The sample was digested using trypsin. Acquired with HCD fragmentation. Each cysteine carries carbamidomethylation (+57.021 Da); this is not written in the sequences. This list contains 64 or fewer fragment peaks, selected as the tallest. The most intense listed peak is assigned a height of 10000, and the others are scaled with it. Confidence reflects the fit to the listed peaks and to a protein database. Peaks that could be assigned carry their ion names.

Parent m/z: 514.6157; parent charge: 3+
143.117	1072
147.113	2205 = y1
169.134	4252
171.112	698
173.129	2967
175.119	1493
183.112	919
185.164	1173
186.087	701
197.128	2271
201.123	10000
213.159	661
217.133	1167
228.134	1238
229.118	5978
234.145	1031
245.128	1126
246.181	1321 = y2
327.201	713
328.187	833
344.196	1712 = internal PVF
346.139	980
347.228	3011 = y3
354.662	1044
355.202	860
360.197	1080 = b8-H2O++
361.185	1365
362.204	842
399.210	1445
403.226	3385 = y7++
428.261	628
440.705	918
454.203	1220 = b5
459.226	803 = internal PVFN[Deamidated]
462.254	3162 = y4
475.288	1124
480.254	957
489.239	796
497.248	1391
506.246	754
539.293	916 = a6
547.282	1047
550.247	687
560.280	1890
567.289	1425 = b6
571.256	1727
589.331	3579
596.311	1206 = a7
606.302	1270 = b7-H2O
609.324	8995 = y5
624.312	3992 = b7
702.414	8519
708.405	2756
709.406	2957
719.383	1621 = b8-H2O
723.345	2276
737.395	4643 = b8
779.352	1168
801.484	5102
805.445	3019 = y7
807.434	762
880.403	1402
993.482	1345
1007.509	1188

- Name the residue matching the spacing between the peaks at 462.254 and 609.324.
  Between the peaks lies a gap of 147.070, matching phenylalanine (F), for which the residue mass is 147.068.

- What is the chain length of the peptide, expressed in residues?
  It contains 15 residues.

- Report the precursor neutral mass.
  1540.825 Da, i.e. (m/z − 1.00728) × 3.

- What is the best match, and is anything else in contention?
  {"GGTTHIGLPVFN[Deamidated]TVK": "firm"}